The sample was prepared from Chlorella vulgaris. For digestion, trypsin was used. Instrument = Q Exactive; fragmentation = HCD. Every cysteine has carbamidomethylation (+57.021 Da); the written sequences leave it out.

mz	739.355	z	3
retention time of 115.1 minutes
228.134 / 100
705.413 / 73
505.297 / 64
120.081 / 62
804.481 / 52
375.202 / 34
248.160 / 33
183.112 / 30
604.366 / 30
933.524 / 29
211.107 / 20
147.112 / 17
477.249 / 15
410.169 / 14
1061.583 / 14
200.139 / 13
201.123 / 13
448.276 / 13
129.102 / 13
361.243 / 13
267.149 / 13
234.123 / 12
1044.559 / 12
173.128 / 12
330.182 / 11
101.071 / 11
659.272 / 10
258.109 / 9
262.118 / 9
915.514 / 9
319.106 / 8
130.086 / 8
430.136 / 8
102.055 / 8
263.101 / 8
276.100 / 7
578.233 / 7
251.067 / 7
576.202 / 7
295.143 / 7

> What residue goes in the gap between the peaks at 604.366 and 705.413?
The observed gap, 101.047, agrees with the residue mass of threonine (T), 101.048.

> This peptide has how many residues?
Its length is 20 residues.

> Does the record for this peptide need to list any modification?
Yes. To be listed: oxidation on M10.

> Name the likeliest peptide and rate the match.
LNFFDAEGNM[Oxidation]QEVTVGSLTK
Est. probability: 0.99
Next best: none found

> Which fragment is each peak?
immonium Q (101.071); immonium E (102.055); immonium F (120.081); y1-H2O (129.102); y1-NH3 (130.086); y1 (147.112); int VT-CO (173.128); int VT-H2O (183.112); a2 (200.139); int VT (201.123); b2-NH3 (211.107); b2 (228.134); int NF-CO (234.123); y2 (248.160); int QE (258.109); int NF (262.118); int FD (263.101); int FF-CO (267.149); int M[Oxidation]Q (276.100); int FF (295.143); int GNM[Oxidation] (319.106); y3 (361.243); b3 (375.202); int FFD (410.169); y4 (448.276); y5 (505.297); y6 (604.366); y7 (705.413); y8 (804.481); y9-H2O (915.514); y9 (933.524); y10-NH3 (1044.559); y10 (1061.583)